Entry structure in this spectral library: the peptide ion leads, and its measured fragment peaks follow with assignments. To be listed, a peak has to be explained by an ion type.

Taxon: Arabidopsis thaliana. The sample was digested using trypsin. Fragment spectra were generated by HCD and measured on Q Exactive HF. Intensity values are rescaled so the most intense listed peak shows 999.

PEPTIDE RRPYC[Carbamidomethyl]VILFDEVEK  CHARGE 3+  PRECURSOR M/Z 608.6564
147.11 257 y1
258.15 244 y2-H2O
276.16 149 y2
375.23 54 y3
416.72 37 b6^2
473.26 101 b7^2
504.27 58 y4
529.80 147 b8^2
602.65 59 precursor-H2O^3
603.33 116 b9^2
660.85 958 b10^2
716.33 36 b5-NH3
725.37 999 b11^2
766.37 54 y6
774.90 197 b12^2
815.40 60 b6-NH3
825.43 106 y13-H2O^2
839.43 297 b13^2
879.45 69 y7
928.49 46 b7-NH3
Probability: 99%